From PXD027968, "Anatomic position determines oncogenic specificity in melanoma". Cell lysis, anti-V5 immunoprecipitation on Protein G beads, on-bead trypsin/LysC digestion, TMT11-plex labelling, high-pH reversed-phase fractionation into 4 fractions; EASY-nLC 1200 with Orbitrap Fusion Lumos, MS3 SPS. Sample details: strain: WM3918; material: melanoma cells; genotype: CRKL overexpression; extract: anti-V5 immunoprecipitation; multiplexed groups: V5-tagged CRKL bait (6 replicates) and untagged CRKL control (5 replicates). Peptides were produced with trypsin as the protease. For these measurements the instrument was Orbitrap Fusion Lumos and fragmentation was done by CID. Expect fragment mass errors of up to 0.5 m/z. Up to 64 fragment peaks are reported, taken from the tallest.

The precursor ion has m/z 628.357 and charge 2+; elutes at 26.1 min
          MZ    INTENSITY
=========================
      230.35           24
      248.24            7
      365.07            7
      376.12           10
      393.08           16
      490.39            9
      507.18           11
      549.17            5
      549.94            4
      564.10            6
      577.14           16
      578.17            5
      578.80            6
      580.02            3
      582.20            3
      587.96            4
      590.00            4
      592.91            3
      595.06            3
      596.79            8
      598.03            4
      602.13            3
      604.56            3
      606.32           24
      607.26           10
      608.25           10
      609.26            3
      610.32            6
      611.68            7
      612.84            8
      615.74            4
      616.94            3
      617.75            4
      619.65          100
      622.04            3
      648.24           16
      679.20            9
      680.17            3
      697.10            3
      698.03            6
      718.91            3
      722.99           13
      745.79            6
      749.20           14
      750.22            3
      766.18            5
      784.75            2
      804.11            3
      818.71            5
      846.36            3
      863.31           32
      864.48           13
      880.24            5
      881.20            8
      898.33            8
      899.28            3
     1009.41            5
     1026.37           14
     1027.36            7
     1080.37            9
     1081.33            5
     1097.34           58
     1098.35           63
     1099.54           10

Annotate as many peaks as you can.
m/z 365.07: a1
m/z 376.12: y1
m/z 393.08: b1
m/z 507.18: b2
m/z 577.14: y3
m/z 578.17: y3 iso1
m/z 608.25: b3
m/z 609.26: b3 iso1
m/z 619.65: prec-18^2
m/z 648.24: y4
m/z 679.20: b4
m/z 680.17: b4 iso1
m/z 749.20: y5 or b5-17
m/z 766.18: b5
m/z 846.36: y6-17
m/z 863.31: y6
m/z 864.48: y6 iso1
m/z 880.24: b6

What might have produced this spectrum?
#1 [+229.1629]-YNTASNK[+229.1629] (very strong)

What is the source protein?
Large ribosomal subunit protein eL34 (RPL34, P49207), residues 13 to 19.